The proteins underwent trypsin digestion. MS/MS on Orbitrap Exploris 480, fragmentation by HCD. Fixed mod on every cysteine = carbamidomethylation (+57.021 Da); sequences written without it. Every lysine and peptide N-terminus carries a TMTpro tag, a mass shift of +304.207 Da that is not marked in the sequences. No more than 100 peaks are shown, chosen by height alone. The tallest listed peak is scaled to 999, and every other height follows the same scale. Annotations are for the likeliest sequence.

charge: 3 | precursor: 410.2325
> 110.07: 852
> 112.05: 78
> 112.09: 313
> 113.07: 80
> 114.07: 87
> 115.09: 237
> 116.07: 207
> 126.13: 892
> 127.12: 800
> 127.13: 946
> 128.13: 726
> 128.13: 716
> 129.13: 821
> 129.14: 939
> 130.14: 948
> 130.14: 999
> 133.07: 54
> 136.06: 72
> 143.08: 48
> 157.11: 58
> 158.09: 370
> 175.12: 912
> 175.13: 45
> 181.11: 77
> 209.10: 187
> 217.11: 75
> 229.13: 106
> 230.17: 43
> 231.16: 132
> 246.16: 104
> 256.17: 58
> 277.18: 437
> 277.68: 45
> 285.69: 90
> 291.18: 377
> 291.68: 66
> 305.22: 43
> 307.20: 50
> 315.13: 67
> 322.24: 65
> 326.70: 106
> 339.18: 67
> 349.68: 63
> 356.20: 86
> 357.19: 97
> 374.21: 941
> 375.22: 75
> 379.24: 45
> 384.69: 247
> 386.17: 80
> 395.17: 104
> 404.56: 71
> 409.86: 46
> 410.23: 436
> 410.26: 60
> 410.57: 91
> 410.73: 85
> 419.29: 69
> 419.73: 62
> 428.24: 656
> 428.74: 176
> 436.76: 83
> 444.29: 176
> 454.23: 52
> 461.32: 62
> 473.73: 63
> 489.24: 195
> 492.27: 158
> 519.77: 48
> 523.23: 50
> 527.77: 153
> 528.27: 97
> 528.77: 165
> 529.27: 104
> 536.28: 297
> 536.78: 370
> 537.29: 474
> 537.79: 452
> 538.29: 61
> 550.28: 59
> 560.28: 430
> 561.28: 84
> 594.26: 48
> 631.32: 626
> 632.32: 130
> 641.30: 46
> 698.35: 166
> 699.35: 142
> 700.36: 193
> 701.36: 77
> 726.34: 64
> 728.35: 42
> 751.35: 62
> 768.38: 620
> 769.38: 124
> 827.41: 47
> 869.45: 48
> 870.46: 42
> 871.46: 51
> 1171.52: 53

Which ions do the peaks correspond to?
110.07 imm H, 112.09 imm R-NH3, 115.09 internal-AA-CO, 126.13 reporter ion, 127.12 reporter ion, 127.13 reporter ion, 128.13 reporter ion, 128.13 reporter ion, 129.13 reporter ion, 129.14 reporter ion, 130.14 reporter ion, 130.14 reporter ion, 143.08 internal-AA, 157.11 y1-H2O+, 158.09 y1-NH3+, 175.12 y1+, 181.11 internal-HA-CO, 209.10 internal-HA, 229.13 y2-NH3+, 231.16 b1++, 246.16 y2+, 291.18 b2-NH3++, 291.68 b2-NH3++ isotope, 305.22 tag ion, 315.13 internal-ADQ, 326.70 b3-NH3++, 356.20 y3-H2O+, 357.19 y3-NH3+, 374.21 y3+, 375.22 y3+ isotope, 384.69 y7++, 386.17 internal-AADQ, 395.17 internal-HAAD, 404.56 parent-NH3+++, 410.23 parent+++, 410.57 parent+++ isotope, 419.73 b5-NH3++, 428.24 b5++, 428.74 b5++ isotope, 461.32 b1+, 489.24 y4+, 492.27 b6++, 560.28 y5+, 561.28 y5+ isotope, 631.32 y6+, 632.32 y6+ isotope, 751.35 y7-NH3+, 768.38 y7+, 769.38 y7+ isotope

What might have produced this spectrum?
1. RHAADQAR (confidence 0.99)

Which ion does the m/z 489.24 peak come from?
What appears at m/z 489.24 is y4+, namely the last 4 residues (DQAR), charge 1+.

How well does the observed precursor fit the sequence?
Calc. m/z 410.2325, error 0.0 ppm.

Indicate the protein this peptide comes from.
Sodium/calcium exchanger 1 (SLC8A1, P32418), residues 381 to 388.